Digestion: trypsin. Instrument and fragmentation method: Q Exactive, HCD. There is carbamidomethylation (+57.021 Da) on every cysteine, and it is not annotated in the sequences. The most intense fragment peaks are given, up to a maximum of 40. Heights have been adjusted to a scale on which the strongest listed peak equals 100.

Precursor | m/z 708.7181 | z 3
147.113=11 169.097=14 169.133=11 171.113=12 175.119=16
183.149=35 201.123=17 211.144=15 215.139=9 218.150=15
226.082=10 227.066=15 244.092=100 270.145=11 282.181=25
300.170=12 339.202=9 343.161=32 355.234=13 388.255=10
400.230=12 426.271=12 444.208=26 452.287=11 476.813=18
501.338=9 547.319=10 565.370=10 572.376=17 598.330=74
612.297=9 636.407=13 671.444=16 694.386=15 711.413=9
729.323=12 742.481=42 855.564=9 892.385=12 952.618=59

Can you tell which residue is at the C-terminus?
Lysine, K.

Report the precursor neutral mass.
The expression (m/z − 1.00728) × 3 evaluates to 2123.132 Da.

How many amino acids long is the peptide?
The peptide is 21 residues long.

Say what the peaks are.
147.113 y1; 218.150 y2; 388.255 y4; 501.338 y5; 572.376 y6; 671.444 y7; 742.481 y8; 855.564 y9; 952.618 y10; 476.813 y10(2+); 244.092 b2; 343.161 b3; 444.208 b4; 612.297 b6; 201.123 y2-NH3; 226.082 b2-H2O; 227.066 b2-NH3; 169.097 internal PA; 171.113 internal LG; 183.149 internal PI-CO; 211.144 internal PI; 270.145 internal TPA; 282.181 internal PAL; 339.202 internal PALG; 355.234 internal IAVA; 452.287 internal PIAVA; 565.370 internal PIAVAL

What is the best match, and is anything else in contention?
DQVTPALGCTEPIAVALAVAK [high]

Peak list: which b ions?
b2, b3, b4 and b6.